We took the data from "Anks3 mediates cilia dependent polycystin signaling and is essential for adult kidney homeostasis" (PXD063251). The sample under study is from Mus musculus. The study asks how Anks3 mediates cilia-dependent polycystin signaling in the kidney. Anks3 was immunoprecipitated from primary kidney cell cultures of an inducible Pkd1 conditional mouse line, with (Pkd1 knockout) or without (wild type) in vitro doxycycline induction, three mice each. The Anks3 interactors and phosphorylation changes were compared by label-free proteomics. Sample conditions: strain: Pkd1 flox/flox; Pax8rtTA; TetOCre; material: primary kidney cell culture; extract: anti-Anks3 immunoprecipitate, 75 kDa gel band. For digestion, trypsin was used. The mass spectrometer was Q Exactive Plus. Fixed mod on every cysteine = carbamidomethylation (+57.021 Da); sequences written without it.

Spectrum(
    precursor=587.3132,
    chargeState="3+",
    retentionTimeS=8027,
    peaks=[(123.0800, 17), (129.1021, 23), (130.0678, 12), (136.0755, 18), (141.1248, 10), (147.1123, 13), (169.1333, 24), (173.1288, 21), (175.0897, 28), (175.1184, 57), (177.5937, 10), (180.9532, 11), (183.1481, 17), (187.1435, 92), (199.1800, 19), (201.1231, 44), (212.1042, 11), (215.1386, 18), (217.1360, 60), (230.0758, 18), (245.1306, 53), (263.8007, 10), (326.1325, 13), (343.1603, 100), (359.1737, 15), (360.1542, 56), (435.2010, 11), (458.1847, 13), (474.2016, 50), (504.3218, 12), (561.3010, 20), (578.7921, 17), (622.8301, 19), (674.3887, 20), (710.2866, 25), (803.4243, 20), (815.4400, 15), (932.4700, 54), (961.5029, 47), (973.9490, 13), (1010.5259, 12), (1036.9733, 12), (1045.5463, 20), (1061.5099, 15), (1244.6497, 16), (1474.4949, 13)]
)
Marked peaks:
* 175.12 = y1+ +R
* 561.30 = y4+ +EKE
* 674.39 = y5+ +I
* 803.42 = y6+ +E
* 932.47 = y7+ +E
* 1045.55 = y8+ +L
* 1244.65 = y10+ +AQ
* 622.83 = y10++
* 578.79 = y9-NH3++
* 175.09 = a2+
Proposed sequence: MATVLAQLEEIEKER, 99%
Modifications: none
Formula: C75H130N20O26S
Share of listed intensity explained: 23%
Protein: Caspase recruitment domain-containing protein 10 (Card10, P58660)
Species: Mus musculus
Measured neutral mass: 1758.918 Da
Residues whose order the peaks leave open: M1-L5, A6-Q7, E12-E14